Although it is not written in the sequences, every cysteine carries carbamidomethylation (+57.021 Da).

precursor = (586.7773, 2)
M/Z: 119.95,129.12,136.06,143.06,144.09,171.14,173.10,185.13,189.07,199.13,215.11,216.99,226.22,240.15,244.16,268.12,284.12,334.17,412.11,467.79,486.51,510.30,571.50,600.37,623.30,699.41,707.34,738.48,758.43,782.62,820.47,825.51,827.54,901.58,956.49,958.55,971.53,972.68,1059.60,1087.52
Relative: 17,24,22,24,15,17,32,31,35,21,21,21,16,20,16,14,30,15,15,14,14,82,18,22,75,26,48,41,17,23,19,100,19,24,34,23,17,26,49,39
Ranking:
  DTMSDLPEVR[Label:13C(6)15N(4)], confident
Monoisotopic mass: 1171.5419 Da
Error: -1.5 ppm
Matched intensity: 41%
Protein: DNA (cytosine-5)-methyltransferase 1 (DNMT1, P26358)
Fragment ions: 185.13 = y1 | 189.07 = a2 | 199.13 = b2-H2O | 216.99 = b2 | 284.12 = y2 | 510.30 = y4 | 623.30 = y5 | 738.48 = y6 | 825.51 = y7 | 956.49 = y8

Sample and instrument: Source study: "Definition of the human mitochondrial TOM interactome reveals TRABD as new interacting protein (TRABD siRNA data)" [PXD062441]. The analysed material came from Homo sapiens. Conditions of this sample: strain: HEK293 Flp-In T-REx; material: whole cell lysate; medium: SILAC DMEM high glucose with 10% dialyzed FBS; time: 72 h after siRNA transfection; silac mix: TRABD siRNA versus non-targeting siRNA. The digestion used trypsin. The instrument was Orbitrap Ascend, and the fragmentation method was HCD. Fragment m/z values are accurate only to about 0.5.